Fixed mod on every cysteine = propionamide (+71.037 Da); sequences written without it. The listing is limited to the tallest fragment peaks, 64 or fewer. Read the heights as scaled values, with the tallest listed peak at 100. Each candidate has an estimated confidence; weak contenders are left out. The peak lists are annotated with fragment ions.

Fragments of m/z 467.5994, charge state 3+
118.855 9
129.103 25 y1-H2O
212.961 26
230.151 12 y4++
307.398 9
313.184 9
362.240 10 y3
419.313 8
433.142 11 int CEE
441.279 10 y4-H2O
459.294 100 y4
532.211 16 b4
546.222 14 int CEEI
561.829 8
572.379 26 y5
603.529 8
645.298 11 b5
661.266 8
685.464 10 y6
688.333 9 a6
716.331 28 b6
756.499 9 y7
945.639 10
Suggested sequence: VCEEIAIIPSKK
Match confidence: near certain
Modifications: only the fixed ones
Molecular formula: C62H109N15O19S
Bonds covered: 6 of 11
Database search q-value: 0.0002
Source protein: Small ribosomal subunit protein eS17 (RPS17, A5PK63)
Protein positions: 34-45
Neutral mass: 1399.776 Da
Stretches of unproven order: V1-E4, S10-K12

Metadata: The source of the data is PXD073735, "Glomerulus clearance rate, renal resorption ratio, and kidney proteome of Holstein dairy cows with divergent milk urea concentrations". Biological source: Bos taurus. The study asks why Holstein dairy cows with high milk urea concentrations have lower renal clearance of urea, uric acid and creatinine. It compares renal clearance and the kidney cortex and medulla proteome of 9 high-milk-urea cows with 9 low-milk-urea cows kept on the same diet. Sample conditions: strain: German Holstein; material: kidney cortex and medulla; medium: total mixed ration, 15% crude protein. Enzyme used for proteolysis: trypsin. Instrument for these spectra: Q Exactive HF.